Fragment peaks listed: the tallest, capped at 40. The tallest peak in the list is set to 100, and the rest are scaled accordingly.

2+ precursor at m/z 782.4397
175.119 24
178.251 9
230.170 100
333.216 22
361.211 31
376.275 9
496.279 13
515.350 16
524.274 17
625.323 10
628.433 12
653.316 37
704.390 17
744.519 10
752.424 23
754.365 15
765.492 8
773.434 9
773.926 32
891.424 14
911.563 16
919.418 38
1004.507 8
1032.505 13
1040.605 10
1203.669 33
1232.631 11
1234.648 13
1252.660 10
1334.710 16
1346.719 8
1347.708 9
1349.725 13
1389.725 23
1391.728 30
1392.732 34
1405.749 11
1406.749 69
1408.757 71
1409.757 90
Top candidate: (+229.16)-MYEEHLK(+229.16)R - very high
Modifications: a TMT 6/10/11-plex tag on the N-terminus and a TMT 6/10/11-plex tag on K7; Chemical formula: C64[13C]8H116N16[15N]2O18S; Theoretical neutral mass: 1562.8645 Da; Precursor error: +0.2 ppm; Explained intensity: 49%; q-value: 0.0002; From protein: Enhancer of rudimentary homolog (ERH, P84090); Protein positions: 35-42; Neutral mass: 1562.865 Da
Fragment ions: y1 (175.119) | y5 (911.563) | y6 (1040.605) | y7 (1203.669) | b1 (361.211) | b2 (524.274) | b3 (653.316) | b5 (919.418) | b6 (1032.505) | y2-NH3 (515.350) | y3-NH3 (628.433) | y4-NH3 (765.492) | a1 (333.216) | a2 (496.279) | a3 (625.323) | a5 (891.424) | a6 (1004.507) | p-H2O^2 (773.434) | p-NH3^2 (773.926) | whole tag (230.170)

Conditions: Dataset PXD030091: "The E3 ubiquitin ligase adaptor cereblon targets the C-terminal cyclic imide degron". Species listed for the study: Homo sapiens and Bos taurus. Recorded for this sample: strain: HEK293T; material: cells. The enzyme used for digestion was trypsin. Fragmentation: HCD; instrument: Orbitrap Fusion Lumos.